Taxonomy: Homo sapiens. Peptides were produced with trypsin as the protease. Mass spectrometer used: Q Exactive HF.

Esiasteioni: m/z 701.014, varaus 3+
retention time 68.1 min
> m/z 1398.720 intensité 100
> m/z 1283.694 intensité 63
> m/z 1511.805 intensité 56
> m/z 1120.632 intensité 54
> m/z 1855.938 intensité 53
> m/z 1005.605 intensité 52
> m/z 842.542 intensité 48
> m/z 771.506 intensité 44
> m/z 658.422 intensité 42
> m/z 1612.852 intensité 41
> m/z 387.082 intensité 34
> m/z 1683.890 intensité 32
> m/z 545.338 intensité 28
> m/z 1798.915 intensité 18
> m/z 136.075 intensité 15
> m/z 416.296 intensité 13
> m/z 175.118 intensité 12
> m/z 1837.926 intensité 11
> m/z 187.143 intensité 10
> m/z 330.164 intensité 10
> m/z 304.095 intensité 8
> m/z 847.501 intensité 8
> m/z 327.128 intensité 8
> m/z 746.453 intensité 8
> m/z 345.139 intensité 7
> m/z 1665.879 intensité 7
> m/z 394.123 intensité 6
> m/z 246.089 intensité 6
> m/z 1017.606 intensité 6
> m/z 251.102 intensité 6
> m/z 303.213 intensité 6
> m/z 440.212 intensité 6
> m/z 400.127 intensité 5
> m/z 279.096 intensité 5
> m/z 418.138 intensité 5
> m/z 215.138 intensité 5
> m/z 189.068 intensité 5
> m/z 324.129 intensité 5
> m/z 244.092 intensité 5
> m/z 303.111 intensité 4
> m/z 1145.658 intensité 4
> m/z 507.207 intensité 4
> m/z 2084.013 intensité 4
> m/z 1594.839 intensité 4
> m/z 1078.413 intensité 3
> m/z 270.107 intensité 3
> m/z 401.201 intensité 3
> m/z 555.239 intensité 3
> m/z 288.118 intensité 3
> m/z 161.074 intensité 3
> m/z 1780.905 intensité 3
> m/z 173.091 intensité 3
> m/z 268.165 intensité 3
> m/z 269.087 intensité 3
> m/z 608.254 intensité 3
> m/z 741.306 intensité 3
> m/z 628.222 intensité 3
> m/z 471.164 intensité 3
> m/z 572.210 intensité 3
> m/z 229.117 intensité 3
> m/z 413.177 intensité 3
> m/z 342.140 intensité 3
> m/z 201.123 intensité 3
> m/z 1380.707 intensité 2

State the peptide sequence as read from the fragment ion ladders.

The precursor ion at m/z 701.014 carries charge 3+, so its neutral mass is 2100.020 Da.

y ions read from the C-terminal end; the starting point is water plus a proton (19.018):
y1 175.118: +156.100 = R
y2 303.213: +128.095 = K
y3 416.296: +113.083 = L/I
y4 545.338: +129.042 = E
y5 658.422: +113.084 = L/I
y6 771.506: +113.084 = L/I
y7 842.542: +71.036 = A
y8 1005.605: +163.063 = Y
y9 1120.632: +115.027 = D
y10 1283.694: +163.062 = Y
y11 1398.720: +115.026 = D
y12 1511.805: +113.085 = L/I
y13 1612.852: +101.047 = T
y14 1683.890: +71.038 = A
y15 1798.915: +115.025 = D
y16 1855.938: +57.023 = G
Remainder from the last y ion to MH+: 245.09 = a gap that may be M + N (this step gives no order)

With a proton (1.007) as the starting point, the b ladder from the N-terminus reads:
b? 246.089: +245.082 = a gap that may be M + N (this step gives no order)
b? 303.111: +57.022 = G
b? 418.138: +115.027 = D

These steps get as far as [245.082 Da]GDATLDYDYALLELKR, leaving the gaps open. L is written for L/I.

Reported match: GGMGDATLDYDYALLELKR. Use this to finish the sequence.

The gap of 245.082 is GGM, calculated 245.083.
Its calculated mass is 2100.020 Da, and the precursor gives 2100.020.

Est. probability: 0.99
Marked peaks:
y1 +R: 175.118
y2 +K: 303.213
y3 +L: 416.296
y4 +E: 545.338
y5 +L: 658.422
y6 +L: 771.506
y7 +A: 842.542
y8 +Y: 1005.605
y9 +D: 1120.632
y10 +Y: 1283.694
y11 +D: 1398.720
y12 +L: 1511.805
y13 +T: 1612.852
y14 +A: 1683.890
y15 +D: 1798.915
y16 +G: 1855.938
b3 +GGM: 246.089
b4 +G: 303.111
b5 +D: 418.138
y11-18: 1380.707
y13-18: 1594.839
y14-18: 1665.879
y15-18: 1780.905
y16-18: 1837.926
b5-18: 400.127
b6-18: 471.164
b7-18: 572.210
b11-18: 1078.413
int GM-28: 161.074
int AT: 173.091
int TL-28: 187.143
int GM: 189.068
int LD-28: 201.123
int TL: 215.138
int LD: 229.117
int GDA: 244.092
int DY-28: 251.102
int DAT-18: 270.107
int DY: 279.096
int DAT: 288.118
int MGD: 304.095
int TLD: 330.164
int GDAT: 345.139
int DYD: 394.123
int DATL: 401.201
int LDYD: 507.207
imm. Y: 136.075